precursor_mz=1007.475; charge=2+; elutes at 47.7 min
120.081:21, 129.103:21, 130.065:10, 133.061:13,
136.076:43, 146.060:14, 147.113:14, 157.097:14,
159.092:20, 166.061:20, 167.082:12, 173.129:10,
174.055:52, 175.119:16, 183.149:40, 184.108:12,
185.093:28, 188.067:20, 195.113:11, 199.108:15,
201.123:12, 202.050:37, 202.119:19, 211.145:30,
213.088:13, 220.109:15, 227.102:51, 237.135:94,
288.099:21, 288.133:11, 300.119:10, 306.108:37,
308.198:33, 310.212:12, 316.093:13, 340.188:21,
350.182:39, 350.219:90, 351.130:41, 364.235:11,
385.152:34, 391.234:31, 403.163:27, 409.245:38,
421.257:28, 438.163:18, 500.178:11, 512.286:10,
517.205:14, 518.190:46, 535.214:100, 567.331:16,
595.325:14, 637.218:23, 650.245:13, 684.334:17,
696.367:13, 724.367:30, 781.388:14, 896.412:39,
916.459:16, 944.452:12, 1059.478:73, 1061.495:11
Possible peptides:
  VHLAPPLTWEGYDPSW[Dioxidation]N, probability 90%
Modifications: dioxidation on W16
Matched intensity: 43%
Residues the ladder does not order: V1-H2, P5-Y12
Explained peaks: 133.06 [y1], 136.08 [imm(Y)], 159.09 [imm(W)], 237.14 [b2], 300.12 [int(DPS)], 308.20 [int(PPL)], 350.22 [b3], 351.13 [y2], 385.15 [int(PSW[Dioxidation]-H2O)], 403.16 [int(PSW[Dioxidation])], 409.25 [int(PPLT)], 421.26 [b4], 438.16 [y3], 517.21 [y4-H2O], 518.19 [y4-NH3], 535.21 [y4], 595.33 [int(PPLTW)], 650.25 [y5], 684.33 [int(PLTWEG)], 724.37 [int(PPLTWE)]

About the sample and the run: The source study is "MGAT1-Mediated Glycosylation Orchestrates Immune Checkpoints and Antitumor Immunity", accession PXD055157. This one is from Homo sapiens. Conditions of this sample: strain: MDA-MB-468; material: cell lysate; extract: anti-Flag immunopurification, on-bead digest. enzyme=trypsin. The instrument was Q Exactive Plus, and the fragmentation method was HCD.